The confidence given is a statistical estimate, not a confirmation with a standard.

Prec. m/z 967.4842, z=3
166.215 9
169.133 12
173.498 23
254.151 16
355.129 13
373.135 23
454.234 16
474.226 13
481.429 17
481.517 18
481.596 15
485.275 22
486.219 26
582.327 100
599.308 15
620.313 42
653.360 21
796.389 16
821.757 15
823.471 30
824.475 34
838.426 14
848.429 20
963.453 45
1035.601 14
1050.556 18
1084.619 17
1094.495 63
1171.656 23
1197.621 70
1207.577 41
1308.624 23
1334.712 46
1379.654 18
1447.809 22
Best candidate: KLDSLTTSFGFPVGAATLMDEVGMDVAK, probability 90%
Molecular formula: C128H206N30O42S2
Cleavages seen: 9 of 27
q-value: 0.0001
Neutral mass: 2899.431 Da
Order taken from the database: K1-G10, P12-A15, E21-V22, G23-K28
Fragment matches: internal PVG at 254.151; b11++ at 599.308; y6 at 620.313; y8 at 848.429; y9 at 963.453; b10 at 1050.556; y10 at 1094.495; b11 at 1197.621; y11 at 1207.577; y12 at 1308.624; y13 at 1379.654

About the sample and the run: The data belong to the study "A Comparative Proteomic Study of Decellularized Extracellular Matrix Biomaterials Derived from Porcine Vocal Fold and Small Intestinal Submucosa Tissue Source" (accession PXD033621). The sample originates from Sus scrofa. Sample details: material: vocal fold; treatment: decellularized. Protease for the digest: trypsin. Acquisition was done on Orbitrap Fusion.